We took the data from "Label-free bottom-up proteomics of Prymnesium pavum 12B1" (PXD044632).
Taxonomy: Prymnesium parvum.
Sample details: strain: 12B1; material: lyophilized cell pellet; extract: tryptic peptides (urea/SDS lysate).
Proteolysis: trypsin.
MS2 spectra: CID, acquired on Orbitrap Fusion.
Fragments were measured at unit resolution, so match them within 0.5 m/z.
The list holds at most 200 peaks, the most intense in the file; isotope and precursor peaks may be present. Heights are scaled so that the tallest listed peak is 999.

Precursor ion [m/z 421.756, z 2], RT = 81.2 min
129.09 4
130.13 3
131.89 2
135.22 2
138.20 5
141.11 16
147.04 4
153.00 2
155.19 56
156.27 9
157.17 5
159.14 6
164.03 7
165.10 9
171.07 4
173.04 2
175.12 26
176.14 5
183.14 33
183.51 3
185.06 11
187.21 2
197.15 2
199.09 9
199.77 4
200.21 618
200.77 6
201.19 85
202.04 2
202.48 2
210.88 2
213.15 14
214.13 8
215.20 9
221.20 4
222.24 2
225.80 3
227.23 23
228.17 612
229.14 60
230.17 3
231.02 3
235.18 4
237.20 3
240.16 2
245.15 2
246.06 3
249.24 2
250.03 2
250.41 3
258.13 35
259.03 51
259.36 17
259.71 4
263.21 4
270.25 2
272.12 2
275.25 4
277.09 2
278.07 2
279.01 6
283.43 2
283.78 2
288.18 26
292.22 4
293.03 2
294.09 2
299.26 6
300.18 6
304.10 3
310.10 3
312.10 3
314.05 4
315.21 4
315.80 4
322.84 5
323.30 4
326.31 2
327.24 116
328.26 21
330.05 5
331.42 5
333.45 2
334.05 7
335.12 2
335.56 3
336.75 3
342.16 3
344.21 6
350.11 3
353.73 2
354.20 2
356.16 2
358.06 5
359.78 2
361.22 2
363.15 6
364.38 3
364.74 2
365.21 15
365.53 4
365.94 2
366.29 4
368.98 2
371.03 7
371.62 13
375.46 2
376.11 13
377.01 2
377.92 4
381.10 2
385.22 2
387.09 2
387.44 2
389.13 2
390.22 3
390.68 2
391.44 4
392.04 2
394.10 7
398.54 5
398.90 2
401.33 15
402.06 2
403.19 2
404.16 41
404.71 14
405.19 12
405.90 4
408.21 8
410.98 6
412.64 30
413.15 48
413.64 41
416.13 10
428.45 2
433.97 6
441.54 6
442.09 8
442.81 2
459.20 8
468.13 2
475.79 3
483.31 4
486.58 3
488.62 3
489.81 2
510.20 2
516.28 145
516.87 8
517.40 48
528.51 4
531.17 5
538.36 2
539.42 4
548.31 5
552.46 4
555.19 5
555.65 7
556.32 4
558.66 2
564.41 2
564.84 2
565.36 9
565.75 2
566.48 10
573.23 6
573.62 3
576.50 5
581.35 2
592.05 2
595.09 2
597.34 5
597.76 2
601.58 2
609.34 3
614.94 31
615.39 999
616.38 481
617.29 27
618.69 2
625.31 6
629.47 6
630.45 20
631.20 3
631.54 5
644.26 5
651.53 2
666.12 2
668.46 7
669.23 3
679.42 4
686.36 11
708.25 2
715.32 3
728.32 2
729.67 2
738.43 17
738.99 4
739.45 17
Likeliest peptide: NIVDLIR
Match confidence: secure, 99%
Mods: none
Formula: C37H67N11O11
Monoisotopic mass: 841.5022 Da
Cleavages seen: 4 of 6
Taxon: Prymnesium parvum
Order taken from the database: N1-I2, D4-L5
Fragment matches:
y1	175.12
a2	200.21
b2	228.17
y2	288.18
b3	327.24
y4	516.28
y5	615.39
y5 iso1	616.38